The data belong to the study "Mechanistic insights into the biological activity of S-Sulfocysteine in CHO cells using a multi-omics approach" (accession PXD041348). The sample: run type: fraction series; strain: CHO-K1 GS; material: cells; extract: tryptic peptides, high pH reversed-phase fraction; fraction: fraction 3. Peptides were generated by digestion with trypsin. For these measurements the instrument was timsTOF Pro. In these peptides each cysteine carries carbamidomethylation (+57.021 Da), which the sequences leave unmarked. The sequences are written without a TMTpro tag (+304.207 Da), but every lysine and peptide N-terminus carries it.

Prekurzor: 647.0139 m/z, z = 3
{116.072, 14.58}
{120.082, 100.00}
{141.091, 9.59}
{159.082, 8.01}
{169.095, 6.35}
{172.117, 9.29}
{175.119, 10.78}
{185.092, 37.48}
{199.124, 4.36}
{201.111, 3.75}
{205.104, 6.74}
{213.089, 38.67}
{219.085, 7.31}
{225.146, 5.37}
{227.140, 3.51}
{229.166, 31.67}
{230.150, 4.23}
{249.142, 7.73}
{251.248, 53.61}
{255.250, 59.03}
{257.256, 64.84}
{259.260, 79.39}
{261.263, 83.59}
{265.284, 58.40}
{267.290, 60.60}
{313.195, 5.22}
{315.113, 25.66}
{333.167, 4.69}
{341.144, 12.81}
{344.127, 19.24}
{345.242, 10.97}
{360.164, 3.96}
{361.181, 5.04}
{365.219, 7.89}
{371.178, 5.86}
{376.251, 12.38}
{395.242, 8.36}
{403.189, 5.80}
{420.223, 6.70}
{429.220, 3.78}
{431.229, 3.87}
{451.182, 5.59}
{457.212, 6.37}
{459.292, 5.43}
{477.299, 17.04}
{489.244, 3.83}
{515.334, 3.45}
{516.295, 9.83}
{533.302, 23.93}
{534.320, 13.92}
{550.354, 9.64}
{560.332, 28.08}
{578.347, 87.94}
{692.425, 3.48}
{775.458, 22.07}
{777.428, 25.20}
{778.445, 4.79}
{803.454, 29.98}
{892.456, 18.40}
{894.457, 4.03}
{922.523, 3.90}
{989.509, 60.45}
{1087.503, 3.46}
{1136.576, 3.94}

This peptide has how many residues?
15 residues long.

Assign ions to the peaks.
ion	m/z
imm. F	120.082
y1	175.119
PDM internal	344.127
b1	376.251
y4-NH3	403.189
y4	420.223
PDMI internal	457.212
b2-H2O	459.292
b2	477.299
y5	533.302
a3	550.354
b3-H2O	560.332
b3	578.347
a5	775.458
y7	777.428
b5	803.454
y8	892.456
y9	989.509
y10	1136.576

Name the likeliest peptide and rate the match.
ATTPQFPDMILSASR
Est. probability: 99%